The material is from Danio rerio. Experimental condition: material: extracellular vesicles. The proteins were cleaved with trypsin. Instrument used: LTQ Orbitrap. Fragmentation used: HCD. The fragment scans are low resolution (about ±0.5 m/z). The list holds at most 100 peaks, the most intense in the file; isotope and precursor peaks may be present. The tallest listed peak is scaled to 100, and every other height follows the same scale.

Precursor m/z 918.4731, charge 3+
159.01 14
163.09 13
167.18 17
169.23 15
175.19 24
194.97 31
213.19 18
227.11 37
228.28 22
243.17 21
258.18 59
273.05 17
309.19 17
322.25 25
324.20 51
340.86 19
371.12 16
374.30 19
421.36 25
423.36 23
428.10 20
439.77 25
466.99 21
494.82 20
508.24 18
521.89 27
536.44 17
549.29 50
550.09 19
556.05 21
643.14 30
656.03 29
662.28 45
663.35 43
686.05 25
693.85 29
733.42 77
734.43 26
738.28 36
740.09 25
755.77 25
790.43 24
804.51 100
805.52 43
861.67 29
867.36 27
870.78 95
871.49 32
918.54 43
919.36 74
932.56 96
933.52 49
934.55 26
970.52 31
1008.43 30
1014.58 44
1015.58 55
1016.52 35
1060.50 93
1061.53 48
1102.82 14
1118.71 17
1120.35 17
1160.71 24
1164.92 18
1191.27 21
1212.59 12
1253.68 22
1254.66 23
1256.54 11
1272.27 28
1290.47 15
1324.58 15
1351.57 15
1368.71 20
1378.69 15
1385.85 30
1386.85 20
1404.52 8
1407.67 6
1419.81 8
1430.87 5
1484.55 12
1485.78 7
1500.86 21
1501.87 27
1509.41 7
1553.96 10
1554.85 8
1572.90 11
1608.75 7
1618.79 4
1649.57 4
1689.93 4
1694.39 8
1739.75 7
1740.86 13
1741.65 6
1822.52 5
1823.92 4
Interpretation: SAVIQC(+57.02)INQPAAS(+27.99)PEVQQAAIQVFR, 90%
Elemental formula: C119H193N35O38S
Precursor error: +0.3 ppm
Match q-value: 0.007
Protein: Apolipoprotein Bb, tandem duplicate 1 isoform X1 (apobb.1, A0A8M2B7H0)
Protein's organism: Danio rerio
Order taken from the database: S1-A2, Q5-Q9, P10-A12, P14-V16
Annotation: b2 (159.01), y1 (175.19), b3 (258.18), y2 (322.25), b4 (371.12), y3 (421.36), y8++ (466.99), y4 (549.29), y4 iso1 (550.09), y5 (662.28), y12++ (693.85), y6 (733.42), y6 iso1 (734.43), y7 (804.51), y7 iso1 (805.52), y16-H2O++ (861.67), y16++ (870.78), y8 (932.56), y8 iso1 (933.52), b9 (1014.58), y9 (1060.50), y9 iso1 (1061.53), b12 (1253.68), b24++ (1290.47), b13 (1368.71), y12 (1385.85), y12 iso1 (1386.85), y13 (1500.86), y16 (1739.75)